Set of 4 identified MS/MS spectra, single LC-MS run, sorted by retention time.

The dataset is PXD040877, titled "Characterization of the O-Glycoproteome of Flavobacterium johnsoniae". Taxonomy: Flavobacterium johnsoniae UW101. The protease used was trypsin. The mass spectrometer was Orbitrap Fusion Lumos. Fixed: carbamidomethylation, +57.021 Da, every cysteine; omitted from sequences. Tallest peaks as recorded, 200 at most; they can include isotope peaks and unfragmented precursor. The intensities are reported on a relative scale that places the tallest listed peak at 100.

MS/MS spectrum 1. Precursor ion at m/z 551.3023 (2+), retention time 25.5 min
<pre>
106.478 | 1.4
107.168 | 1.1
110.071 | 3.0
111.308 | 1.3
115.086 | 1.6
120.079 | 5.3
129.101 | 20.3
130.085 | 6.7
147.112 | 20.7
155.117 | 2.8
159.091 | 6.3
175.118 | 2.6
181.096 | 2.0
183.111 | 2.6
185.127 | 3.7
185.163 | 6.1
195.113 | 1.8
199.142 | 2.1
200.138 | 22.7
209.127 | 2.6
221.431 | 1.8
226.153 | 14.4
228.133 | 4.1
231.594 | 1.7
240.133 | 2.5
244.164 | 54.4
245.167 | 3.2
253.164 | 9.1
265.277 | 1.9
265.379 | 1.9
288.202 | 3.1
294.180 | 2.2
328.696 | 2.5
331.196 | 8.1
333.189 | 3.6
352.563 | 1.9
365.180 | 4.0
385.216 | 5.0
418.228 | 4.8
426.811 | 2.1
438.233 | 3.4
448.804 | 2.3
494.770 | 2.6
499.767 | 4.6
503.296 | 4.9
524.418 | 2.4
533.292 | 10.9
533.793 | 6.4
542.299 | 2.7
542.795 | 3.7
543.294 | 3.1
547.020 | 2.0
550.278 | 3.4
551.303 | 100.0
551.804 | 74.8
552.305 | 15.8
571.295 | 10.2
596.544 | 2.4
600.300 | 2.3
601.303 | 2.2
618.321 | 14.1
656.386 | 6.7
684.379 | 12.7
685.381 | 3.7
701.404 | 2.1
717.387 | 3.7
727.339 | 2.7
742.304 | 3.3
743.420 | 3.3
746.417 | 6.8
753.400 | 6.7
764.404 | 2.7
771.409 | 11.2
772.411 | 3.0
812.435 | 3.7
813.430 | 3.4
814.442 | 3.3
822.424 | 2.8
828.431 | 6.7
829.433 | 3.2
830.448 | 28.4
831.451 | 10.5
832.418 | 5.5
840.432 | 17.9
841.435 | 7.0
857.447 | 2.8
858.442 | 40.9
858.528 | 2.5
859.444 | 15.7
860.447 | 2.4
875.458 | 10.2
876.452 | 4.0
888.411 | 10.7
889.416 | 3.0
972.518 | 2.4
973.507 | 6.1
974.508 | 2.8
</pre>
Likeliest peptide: LRDWISSPK
Probability: 99%
Modified residues: none
Bonds covered: 7 of 8
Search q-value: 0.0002
Stretches of unproven order: L1-R2
Ions assigned: 129.101: y1-H2O+ | 130.085: y1-NH3+ | 147.112: y1+ | 159.091: imm(W) | 226.153: y2-H2O+ | 244.164: y2+ | 245.167: y2+ iso1 | 253.164: b2-NH3+ | 331.196: y3+ | 385.216: b3+ | 418.228: y4+ | 542.299: prec-H2O++ | 542.795: prec-NH3++ | 543.294: prec-NH3++ iso1 | 551.303: prec++ | 551.804: prec++ iso1 | 552.305: prec++ iso2 | 571.295: b4+ | 656.386: a5+ | 684.379: b5+ | 685.381: b5+ iso1 | 717.387: y6+ | 743.420: a6+ | 753.400: b6-H2O+ | 771.409: b6+ | 772.411: b6+ iso1 | 830.448: a7+ | 831.451: a7+ iso1 | 832.418: y7+ | 840.432: b7-H2O+ | 841.435: b7-H2O+ iso1 | 858.442: b7+ | 859.444: b7+ iso1 | 860.447: b7+ iso2

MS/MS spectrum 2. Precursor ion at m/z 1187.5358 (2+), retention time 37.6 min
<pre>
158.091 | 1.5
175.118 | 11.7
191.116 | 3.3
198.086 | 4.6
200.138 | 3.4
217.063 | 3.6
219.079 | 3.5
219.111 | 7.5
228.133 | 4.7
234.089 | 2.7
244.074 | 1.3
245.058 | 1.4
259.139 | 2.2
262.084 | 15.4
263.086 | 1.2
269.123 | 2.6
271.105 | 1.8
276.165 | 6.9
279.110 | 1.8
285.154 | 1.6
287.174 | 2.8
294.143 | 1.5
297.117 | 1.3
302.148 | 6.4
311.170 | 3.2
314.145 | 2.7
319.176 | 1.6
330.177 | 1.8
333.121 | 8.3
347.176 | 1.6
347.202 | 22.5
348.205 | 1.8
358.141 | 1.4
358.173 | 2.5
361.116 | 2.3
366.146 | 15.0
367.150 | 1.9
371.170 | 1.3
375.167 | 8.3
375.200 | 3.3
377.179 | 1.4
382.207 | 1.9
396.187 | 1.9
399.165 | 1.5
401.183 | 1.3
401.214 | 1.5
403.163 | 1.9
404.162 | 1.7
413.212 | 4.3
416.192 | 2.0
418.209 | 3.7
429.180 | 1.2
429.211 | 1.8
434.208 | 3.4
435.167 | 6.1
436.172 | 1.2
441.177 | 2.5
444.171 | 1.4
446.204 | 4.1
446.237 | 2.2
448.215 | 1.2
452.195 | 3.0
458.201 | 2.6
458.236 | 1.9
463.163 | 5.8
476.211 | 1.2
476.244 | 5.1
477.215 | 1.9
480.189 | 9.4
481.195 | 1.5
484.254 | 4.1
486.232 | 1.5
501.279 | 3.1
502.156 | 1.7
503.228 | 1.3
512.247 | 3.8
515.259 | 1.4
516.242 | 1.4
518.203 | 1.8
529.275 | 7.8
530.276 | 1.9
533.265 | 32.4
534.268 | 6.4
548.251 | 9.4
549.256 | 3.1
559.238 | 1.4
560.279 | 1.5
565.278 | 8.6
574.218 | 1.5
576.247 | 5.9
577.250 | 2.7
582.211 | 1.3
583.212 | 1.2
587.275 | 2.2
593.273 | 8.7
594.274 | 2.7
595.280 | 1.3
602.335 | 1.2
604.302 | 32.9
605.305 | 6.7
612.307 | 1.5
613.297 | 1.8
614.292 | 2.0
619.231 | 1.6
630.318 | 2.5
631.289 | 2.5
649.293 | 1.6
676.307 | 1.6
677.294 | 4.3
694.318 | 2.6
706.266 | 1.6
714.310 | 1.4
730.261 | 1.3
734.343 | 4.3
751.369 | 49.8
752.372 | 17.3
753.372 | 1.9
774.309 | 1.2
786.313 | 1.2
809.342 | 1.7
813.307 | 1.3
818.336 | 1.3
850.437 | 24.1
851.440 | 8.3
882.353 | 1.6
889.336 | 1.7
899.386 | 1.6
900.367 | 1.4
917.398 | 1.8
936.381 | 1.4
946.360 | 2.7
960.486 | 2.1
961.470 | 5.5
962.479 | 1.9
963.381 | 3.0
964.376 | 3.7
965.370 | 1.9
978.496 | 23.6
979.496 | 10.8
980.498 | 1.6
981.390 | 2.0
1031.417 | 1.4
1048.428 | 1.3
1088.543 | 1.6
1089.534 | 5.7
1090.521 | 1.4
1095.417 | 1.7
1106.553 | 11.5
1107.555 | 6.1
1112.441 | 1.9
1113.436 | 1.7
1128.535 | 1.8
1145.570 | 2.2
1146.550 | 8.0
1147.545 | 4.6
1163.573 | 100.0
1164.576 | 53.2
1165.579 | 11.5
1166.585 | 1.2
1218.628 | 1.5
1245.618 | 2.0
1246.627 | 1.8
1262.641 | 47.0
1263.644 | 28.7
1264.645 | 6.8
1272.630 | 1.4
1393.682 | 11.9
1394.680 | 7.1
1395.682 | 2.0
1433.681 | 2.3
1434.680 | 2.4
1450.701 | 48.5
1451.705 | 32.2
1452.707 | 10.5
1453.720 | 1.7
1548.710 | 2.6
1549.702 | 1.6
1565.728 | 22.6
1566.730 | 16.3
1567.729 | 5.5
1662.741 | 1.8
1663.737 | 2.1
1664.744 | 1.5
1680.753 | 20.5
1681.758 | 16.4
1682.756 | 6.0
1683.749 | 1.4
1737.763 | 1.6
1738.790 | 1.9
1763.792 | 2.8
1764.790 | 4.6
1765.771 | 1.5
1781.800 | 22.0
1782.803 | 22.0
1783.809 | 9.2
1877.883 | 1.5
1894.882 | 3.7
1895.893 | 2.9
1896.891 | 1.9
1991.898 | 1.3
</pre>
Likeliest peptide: FAM[+15.9949]NLTDDGMVGQQVFAGEATR
Probability: 99%
Modified residues: oxidation on M3
Bonds covered: 20 of 21
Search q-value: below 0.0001
Stretches of unproven order: F1-A2
Ions assigned: 158.091: y1-NH3+ | 175.118: y1+ | 191.116: a2+ | 200.138: NL-CO internal | 219.079: AM[+15.9949] internal | 219.111: b2+ | 228.133: NL internal | 234.089: M[+15.9949]N-CO internal | 259.139: y2-NH3+ | 262.084: M[+15.9949]N internal | 263.086: M[+15.9949]N internal iso1 | 276.165: y2+ | 285.154: VGQ internal | 302.148: b3-CH4SO+ | 314.145: GQQ internal | 330.177: y3-NH3+ | 333.121: AM[+15.9949]N internal | 347.202: y3+ | 348.205: y3+ iso1 | 366.146: b3+ | 367.150: b3+ iso1 | 375.167: M[+15.9949]NL internal | 375.200: QVF internal | 403.163: DGMV internal | 413.212: VGQQ internal | 416.192: b4-CH4SO+ | 446.204: AM[+15.9949]NL internal | 446.237: QVFA internal | 452.195: a4+ | 458.236: y4-H2O+ | 463.163: b4-NH3+ | 476.211: M[+15.9949]NLT internal | 476.244: y4+ | 480.189: b4+ | 481.195: b4+ iso1 | 515.259: y5-H2O+ | 516.242: y5-NH3+ | 529.275: b5-CH4SO+ | 530.276: b5-CH4SO+ iso1 | 533.265: y5+ | 534.268: y5+ iso1 | 565.278: a5+ | 576.247: b5-NH3+ | 577.250: b5-NH3+ iso1 | 587.275: y6-NH3+ | 593.273: b5+ | 594.274: b5+ iso1 | 595.280: b5+ iso2 | 604.302: y6+ | 605.305: y6+ iso1 | 630.318: b6-CH4SO+ | 676.307: b6-H2O+ | 677.294: b6-NH3+ | 694.318: b6+ | 734.343: y7-NH3+ | 751.369: y7+ | 752.372: y7+ iso1 | 753.372: y7+ iso2 | 809.342: b7+ | 850.437: y8+ | 851.440: y8+ iso1 | 917.398: b9-CH4SO+ | 960.486: y9-H2O+ | 961.470: y9-NH3+ | 962.479: y9-NH3+ iso1 | 963.381: b9-H2O+ | 978.496: y9+ | 979.496: y9+ iso1 | 980.498: y9+ iso2 | 981.390: b9+ | 1048.428: b10-CH4SO+ | 1088.543: y10-H2O+ | 1089.534: y10-NH3+ | 1106.553: y10+ | 1107.555: y10+ iso1 | 1112.441: b10+ | 1113.436: b10+ iso1 | 1145.570: y11-H2O+ | 1146.550: y11-NH3+ | 1147.545: y11-NH3+ iso1 | 1163.573: y11+ | 1164.576: y11+ iso1 | 1165.579: y11+ iso2 | 1166.585: y11+ iso3 | 1245.618: y12-NH3+ | 1246.627: y12-NH3+ iso1 | 1262.641: y12+ | 1263.644: y12+ iso1 | 1264.645: y12+ iso2 | 1393.682: y13+ | 1394.680: y13+ iso1 | 1395.682: y13+ iso2 | 1433.681: y14-NH3+ | 1434.680: y14-NH3+ iso1 | 1450.701: y14+ | 1451.705: y14+ iso1 | 1452.707: y14+ iso2 | 1453.720: y14+ iso3 | 1548.710: y15-NH3+ | 1549.702: y15-NH3+ iso1 | 1565.728: y15+ | 1566.730: y15+ iso1 | 1567.729: y15+ iso2 | 1662.741: y16-H2O+ | 1663.737: y16-NH3+ | 1664.744: y16-NH3+ iso1 | 1680.753: y16+ | 1681.758: y16+ iso1 | 1682.756: y16+ iso2 | 1683.749: y16+ iso3 | 1763.792: y17-H2O+ | 1764.790: y17-NH3+ | 1781.800: y17+ | 1782.803: y17+ iso1 | 1783.809: y17+ iso2 | 1894.882: y18+ | 1895.893: y18+ iso1 | 1896.891: y18+ iso2 | 1991.898: y19-NH3+

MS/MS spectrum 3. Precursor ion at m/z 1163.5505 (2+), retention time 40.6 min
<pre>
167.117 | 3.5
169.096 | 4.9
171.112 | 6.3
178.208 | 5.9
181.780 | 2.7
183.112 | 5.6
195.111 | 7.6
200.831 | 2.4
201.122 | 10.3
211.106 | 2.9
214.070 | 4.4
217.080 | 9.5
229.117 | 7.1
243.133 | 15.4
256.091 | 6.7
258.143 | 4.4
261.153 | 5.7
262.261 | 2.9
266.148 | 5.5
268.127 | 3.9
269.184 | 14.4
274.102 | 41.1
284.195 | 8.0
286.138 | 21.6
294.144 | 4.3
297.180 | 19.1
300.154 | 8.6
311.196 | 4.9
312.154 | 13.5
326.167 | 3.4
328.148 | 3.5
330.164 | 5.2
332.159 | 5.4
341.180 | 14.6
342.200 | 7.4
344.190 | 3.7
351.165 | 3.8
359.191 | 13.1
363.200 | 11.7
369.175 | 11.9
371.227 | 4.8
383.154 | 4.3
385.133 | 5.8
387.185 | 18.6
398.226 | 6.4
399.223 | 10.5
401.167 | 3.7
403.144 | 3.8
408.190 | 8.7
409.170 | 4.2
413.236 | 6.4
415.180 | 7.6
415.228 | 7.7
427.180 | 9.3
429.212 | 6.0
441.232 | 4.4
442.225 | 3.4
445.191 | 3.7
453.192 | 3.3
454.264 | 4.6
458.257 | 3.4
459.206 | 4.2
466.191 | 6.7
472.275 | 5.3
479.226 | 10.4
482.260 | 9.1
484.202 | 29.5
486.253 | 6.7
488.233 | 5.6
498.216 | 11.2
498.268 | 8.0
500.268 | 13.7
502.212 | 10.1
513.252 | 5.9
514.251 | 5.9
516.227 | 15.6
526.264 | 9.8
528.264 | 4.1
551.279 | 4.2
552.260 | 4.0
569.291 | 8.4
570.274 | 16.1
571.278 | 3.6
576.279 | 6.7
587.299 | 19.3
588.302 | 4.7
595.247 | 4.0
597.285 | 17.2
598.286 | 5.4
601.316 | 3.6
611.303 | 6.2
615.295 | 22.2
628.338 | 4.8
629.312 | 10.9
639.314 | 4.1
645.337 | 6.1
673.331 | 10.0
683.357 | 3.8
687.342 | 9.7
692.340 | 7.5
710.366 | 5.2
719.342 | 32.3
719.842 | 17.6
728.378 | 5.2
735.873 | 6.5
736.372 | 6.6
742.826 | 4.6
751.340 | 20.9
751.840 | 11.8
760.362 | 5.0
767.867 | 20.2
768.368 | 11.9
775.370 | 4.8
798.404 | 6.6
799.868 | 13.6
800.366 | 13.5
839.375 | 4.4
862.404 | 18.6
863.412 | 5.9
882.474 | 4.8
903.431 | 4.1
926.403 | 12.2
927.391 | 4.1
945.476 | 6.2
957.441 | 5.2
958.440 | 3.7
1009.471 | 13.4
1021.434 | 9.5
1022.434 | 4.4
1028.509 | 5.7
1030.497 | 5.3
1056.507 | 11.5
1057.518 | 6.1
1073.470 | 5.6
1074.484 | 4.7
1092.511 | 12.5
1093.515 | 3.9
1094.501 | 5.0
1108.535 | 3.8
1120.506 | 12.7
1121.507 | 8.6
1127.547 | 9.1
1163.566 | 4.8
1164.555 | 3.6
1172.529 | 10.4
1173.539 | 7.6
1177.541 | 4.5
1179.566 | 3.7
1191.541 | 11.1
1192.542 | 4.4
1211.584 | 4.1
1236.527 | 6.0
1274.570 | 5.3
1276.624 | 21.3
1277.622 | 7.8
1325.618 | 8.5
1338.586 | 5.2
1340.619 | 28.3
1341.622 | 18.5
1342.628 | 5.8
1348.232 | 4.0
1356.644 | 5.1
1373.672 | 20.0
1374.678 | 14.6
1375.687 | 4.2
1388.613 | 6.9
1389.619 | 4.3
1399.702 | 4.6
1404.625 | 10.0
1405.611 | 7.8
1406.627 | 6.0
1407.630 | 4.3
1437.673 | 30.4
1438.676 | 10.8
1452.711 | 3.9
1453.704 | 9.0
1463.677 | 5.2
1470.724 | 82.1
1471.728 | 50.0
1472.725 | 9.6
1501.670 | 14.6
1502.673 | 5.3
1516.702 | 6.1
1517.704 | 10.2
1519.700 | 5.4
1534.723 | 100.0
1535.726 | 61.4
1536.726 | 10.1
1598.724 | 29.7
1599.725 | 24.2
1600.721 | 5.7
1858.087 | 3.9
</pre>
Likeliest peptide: EVTDGLLPPPAYFSM[+15.9949]NVAM[+15.9949]NK
Probability: 99%
Modified residues: oxidation on M15 and oxidation on M19
Bonds covered: 16 of 20
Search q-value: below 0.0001
Stretches of unproven order: E1-V2, P10-A11, N16-V17, N20-K21
Ions assigned: 201.122: a2+ | 211.106: b2-H2O+ | 229.117: b2+ | 256.091: TDG-H2O internal | 261.153: y2+ | 266.148: PPA internal | 274.102: TDG internal | 284.195: GLL internal | 286.138: DGL internal | 312.154: b3-H2O+ | 330.164: b3+ | 332.159: PAY internal | 344.190: y3-CH4SO+ | 363.200: PPPA internal | 387.185: TDGL internal | 399.223: DGLL internal | 408.190: y3+ | 415.228: y4-CH4SO+ | 427.180: b4-H2O+ | 429.212: PPAY internal | 445.191: b4+ | 479.226: y4+ | 484.202: b5-H2O+ | 502.212: b5+ | 526.264: PPPAY internal | 576.279: PPAYF internal | 587.299: a6+ | 588.302: a6+ iso1 | 597.285: b6-H2O+ | 598.286: b6-H2O+ iso1 | 615.295: b6+ | 628.338: y6-CH4SO+ | 673.331: PPPAYF internal | 692.340: y6+ | 710.366: b7-H2O+ | 719.342: y13-CH4SO++ | 719.842: y13-CH4SO++ iso1 | 728.378: b7+ | 742.826: y13-NH3++ | 751.340: y13++ | 751.840: y13++ iso1 | 767.867: y14-CH4SO++ | 768.368: y14-CH4SO++ iso1 | 775.370: y7-CH4SO+ | 799.868: y14++ | 800.366: y14++ iso1 | 839.375: y7+ | 862.404: y8-CH4SO+ | 863.412: y8-CH4SO+ iso1 | 926.403: y8+ | 1009.471: y9-CH4SO+ | 1073.470: y9+ | 1172.529: y10-CH4SO+ | 1173.539: y10-CH4SO+ iso1 | 1236.527: y10+ | 1340.619: y12-CH4SO+ | 1341.622: y12-CH4SO+ iso1 | 1342.628: y12-CH4SO+ iso2 | 1404.625: y12+ | 1437.673: y13-CH4SO+ | 1438.676: y13-CH4SO+ iso1 | 1501.670: y13+ | 1502.673: y13+ iso1 | 1534.723: y14-CH4SO+ | 1535.726: y14-CH4SO+ iso1 | 1536.726: y14-CH4SO+ iso2 | 1598.724: y14+ | 1599.725: y14+ iso1 | 1600.721: y14+ iso2

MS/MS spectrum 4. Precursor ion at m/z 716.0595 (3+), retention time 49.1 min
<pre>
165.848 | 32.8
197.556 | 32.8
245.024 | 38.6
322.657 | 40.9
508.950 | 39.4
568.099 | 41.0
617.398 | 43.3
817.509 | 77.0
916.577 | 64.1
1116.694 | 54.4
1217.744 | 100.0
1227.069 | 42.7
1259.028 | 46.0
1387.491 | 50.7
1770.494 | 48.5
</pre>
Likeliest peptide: DGPSAGIAM[+15.9949]LTSLVSLLTQKK
Probability: 90%
Modified residues: oxidation on M9
Bonds covered: 5 of 20
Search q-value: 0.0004
Stretches of unproven order: D1-L10, S12-L13, S15-L16, L17-K21
Ions assigned: 617.398: y5+ | 817.509: y7+ | 916.577: y8+ | 1116.694: y10+ | 1217.744: y11+